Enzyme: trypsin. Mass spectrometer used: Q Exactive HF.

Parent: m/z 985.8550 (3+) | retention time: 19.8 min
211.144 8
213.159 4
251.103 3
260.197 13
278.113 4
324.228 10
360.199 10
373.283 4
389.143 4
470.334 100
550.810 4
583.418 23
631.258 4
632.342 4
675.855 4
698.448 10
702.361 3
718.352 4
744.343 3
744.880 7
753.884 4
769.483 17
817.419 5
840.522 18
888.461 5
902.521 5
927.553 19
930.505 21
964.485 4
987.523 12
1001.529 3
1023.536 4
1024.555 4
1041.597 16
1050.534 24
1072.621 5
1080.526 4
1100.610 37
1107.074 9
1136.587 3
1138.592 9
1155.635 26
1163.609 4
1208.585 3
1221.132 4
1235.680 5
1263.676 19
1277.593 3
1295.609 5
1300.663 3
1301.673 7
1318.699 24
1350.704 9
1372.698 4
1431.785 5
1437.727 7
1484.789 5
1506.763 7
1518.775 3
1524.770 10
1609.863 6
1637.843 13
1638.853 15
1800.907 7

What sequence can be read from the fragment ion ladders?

Charge 3+ and m/z 985.8550 put the neutral mass of the precursor at 2954.543 Da.

From the C-terminus, the y series, with water plus one proton (19.018) as its origin:
y2 260.197: +241.179 = perhaps K + L/I (order unknown)
y3 373.283: +113.086 = L/I
y4 470.334: +97.051 = P
y5 583.418: +113.084 = L/I
y6 698.448: +115.030 = D
y7 769.483: +71.035 = A
y8 840.522: +71.039 = A
y9 927.553: +87.031 = S
y10 1041.597: +114.044 = N
y11 1155.635: +114.038 = N
y12 1318.699: +163.064 = Y
y13 1431.785: +113.086 = L/I
From the final y ion to the whole peptide (MH+): 1523.77 = an open gap

b ladder from the N-terminus, baseline proton = 1.007:
b2 213.159: +212.152 = perhaps L/I + V (order unknown)
b(n) 817.419: +604.260 = an open gap
b(n) 930.505: +113.086 = L/I
b(n) 987.523: +57.018 = G
b(n) 1100.610: +113.087 = L/I
b(n) 1263.676: +163.066 = Y
b(n) 1350.704: +87.028 = S
b(n) 1437.727: +87.023 = S
b(n) 1524.770: +87.043 = S
b(n) 1637.843: +113.073 = L/I
b(n) 1800.907: +163.064 = Y

Sequence with mass gaps: {212.152}{604.260}LGLYSSSLYNNSAADLPL{241.179}. Each L may be isoleucine.

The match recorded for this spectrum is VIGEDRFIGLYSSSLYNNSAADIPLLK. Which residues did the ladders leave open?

VI accounts for the 212.152 gap (calc. 212.152).
GEDRF accounts for the 604.260 gap (calc. 604.261).
LK accounts for the 241.179 gap (calc. 241.179).
Whole peptide: calculated 2954.539 Da, measured 2954.543.

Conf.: 0.99
Interpreted peaks:
* 211.144 = int. IP
* 213.159 = b2
* 251.103 = int. YS
* 260.197 = y2
* 278.113 = int. YN
* 324.228 = int. IPL
* 373.283 = y3
* 470.334 = y4
* 550.810 = b10²⁺
* 583.418 = y5
* 632.342 = b11²⁺
* 675.855 = b12²⁺
* 698.448 = y6
* 753.884 = b14-H2O²⁺
* 769.483 = y7
* 817.419 = b7
* 840.522 = y8
* 927.553 = y9
* 930.505 = b8
* 987.523 = b9
* 1024.555 = y10-NH3
* 1041.597 = y10
* 1072.621 = a10
* 1100.610 = b10
* 1155.635 = y11
* 1235.680 = a11
* 1263.676 = b11
* 1301.673 = y12-NH3
* 1318.699 = y12
* 1350.704 = b12
* 1431.785 = y13
* 1437.727 = b13
* 1506.763 = b14-H2O
* 1524.770 = b14
* 1609.863 = a15
* 1637.843 = b15
* 1638.853 = b15 iso1
* 1800.907 = b16